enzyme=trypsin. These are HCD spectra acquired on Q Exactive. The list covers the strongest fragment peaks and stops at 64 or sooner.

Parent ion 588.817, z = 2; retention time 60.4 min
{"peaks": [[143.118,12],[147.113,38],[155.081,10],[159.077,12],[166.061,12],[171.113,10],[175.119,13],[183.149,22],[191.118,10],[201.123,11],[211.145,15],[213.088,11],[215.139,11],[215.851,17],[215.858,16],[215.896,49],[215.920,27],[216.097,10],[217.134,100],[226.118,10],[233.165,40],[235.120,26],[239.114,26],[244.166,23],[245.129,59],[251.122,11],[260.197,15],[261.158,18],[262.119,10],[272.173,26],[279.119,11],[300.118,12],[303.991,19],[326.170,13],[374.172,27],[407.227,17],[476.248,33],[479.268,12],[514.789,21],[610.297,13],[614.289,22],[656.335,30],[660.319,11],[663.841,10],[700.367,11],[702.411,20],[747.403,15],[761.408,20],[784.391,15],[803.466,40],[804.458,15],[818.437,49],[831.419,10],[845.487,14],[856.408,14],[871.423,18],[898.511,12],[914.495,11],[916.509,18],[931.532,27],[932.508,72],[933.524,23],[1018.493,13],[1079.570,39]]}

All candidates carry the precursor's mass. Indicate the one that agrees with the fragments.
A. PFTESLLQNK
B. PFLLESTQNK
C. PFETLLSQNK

C

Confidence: 0.99
Peak annotations:
147.113,y1
217.134,a2
245.129,b2
261.158,y2
374.172,b3
476.248,y4
702.411,y6
803.466,y7
914.495,y8-H2O
932.508,y8
1079.570,y9